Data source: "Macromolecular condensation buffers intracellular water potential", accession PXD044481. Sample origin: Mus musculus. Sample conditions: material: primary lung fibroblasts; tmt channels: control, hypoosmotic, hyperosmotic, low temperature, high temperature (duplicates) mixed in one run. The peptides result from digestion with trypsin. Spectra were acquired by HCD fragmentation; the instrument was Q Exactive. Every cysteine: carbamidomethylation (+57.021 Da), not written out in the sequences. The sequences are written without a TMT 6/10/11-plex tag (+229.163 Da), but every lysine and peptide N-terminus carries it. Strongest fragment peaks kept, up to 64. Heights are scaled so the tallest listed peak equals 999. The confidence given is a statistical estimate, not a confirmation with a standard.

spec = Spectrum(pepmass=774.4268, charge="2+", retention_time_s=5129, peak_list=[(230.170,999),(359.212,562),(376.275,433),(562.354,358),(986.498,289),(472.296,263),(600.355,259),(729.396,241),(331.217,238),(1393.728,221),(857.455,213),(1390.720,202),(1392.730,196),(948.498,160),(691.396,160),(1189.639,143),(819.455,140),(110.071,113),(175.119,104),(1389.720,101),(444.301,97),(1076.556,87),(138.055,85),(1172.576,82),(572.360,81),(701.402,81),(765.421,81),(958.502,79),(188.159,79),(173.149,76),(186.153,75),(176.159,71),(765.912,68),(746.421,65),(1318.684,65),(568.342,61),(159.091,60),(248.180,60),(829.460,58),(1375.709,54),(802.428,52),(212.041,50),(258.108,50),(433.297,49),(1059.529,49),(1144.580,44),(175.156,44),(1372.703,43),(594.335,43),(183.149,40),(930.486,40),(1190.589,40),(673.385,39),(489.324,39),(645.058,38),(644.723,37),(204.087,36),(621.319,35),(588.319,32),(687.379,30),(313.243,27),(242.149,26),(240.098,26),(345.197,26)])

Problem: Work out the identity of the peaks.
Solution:
- 159.091: Imm-W
- 230.170: intact tag
- 240.098: internal-QE-H2O
- 242.149: internal-LQ
- 258.108: internal-QE
- 331.217: a_1
- 359.212: b_1
- 376.275: y_1
- 444.301: a_2
- 472.296: b_2
- 562.354: y_2
- 572.360: a_3
- 600.355: b_3
- 673.385: y_3-H2O
- 691.396: y_3
- 701.402: a_4
- 729.396: b_4
- 765.421: parent-H2O 2+
- 765.912: parent-NH3 2+
- 802.428: y_4-NH3
- 819.455: y_4
- 829.460: a_5
- 857.455: b_5
- 930.486: y_5-H2O
- 948.498: y_5
- 958.502: a_6
- 986.498: b_6
- 1059.529: y_6-NH3
- 1076.556: y_6
- 1144.580: a_7
- 1172.576: b_7
- 1189.639: y_7

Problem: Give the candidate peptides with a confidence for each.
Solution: ELQEQEWK [very strong]

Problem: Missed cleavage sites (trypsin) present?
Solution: No site was missed.

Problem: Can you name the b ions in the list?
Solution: b1, b2, b3, b4, b5, b6 and b7.

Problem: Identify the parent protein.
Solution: Intersectin-2 (Itsn2, Q9Z0R6), residues 411 to 418 (not unique: other genes encoding it, 1).